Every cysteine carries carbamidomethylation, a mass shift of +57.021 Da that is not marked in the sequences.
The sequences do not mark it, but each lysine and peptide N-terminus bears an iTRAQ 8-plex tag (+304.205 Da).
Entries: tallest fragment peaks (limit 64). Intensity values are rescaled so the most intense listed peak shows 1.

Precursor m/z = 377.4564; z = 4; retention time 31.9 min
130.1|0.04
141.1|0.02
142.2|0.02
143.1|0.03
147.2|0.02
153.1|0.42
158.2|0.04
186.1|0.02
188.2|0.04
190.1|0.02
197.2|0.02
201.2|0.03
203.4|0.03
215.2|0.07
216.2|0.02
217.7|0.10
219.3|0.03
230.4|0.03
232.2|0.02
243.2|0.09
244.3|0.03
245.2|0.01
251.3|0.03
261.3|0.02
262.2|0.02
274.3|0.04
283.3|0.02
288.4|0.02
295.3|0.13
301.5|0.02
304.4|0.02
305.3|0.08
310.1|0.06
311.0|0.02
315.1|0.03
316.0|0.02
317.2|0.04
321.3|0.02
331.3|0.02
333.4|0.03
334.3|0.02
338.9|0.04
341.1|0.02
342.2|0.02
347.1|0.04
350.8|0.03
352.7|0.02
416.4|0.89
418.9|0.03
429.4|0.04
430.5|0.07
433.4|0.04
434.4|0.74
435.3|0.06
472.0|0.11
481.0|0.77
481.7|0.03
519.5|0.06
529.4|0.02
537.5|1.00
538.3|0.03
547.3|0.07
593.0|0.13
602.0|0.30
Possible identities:
- ELEIEERER [90%]
PTMs: only the fixed ones
Elemental formula: C56[13C]7H107N18[15N]O23
Precursor error: -1.8 ppm
Intensity explained: 61%
Bond coverage: 4 of 8
From protein: Eukaryotic translation initiation factor 3 subunit A (Eif3a, Q1JU68)
Location: 862-870
Peak identities:
295.3,y4++
416.4,y6++
481.0,y7++
537.5,y8++
434.4,b1
217.7,b1++
547.3,b2
472.0,y7-H2O++
435.3,b1 isotope

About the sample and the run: Organism: Rattus rattus. Proteins were digested with trypsin. Note that the data were acquired on LTQ Orbitrap Velos with CID fragmentation. Expect fragment mass errors of up to 0.5 m/z.